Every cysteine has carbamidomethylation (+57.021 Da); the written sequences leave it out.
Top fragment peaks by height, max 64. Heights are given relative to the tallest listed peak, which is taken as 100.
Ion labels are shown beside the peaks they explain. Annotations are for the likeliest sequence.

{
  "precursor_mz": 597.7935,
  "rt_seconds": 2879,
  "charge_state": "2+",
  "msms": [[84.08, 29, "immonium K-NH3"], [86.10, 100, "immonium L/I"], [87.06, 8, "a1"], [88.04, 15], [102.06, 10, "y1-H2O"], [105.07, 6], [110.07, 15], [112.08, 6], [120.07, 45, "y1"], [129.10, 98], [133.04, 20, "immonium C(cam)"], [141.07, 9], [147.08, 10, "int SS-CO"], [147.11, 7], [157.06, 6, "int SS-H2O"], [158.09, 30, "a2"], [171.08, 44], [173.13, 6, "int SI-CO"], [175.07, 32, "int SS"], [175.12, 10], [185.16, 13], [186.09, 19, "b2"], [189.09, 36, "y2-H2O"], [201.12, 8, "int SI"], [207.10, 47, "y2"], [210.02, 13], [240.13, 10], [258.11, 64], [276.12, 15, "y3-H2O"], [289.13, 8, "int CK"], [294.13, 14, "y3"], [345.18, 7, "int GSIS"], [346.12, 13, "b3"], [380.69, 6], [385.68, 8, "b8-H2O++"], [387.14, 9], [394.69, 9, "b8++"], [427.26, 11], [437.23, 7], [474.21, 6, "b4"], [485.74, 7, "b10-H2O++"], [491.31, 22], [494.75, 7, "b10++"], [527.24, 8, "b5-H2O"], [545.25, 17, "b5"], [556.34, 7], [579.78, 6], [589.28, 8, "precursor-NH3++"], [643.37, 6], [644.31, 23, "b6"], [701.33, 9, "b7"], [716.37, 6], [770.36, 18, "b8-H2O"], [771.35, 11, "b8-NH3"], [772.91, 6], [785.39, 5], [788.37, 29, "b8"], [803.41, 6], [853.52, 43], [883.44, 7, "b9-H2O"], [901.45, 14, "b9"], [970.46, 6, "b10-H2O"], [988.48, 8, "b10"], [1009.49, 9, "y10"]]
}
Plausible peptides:
  NACKAVGSISST: confident, 99%
PTMs: only the fixed ones
Calculated monoisotopic mass: 1193.5710 Da
Cleavages seen: 10 of 11
Observed mass: 1193.572 Da
Termini: one end was not made by the enzyme
Order not fixed by the main ion series: N1-A2

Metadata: The study's record names Homo sapiens and Mus musculus. Peptides were produced with trypsin as the protease. The mass spectrometer was Q Exactive.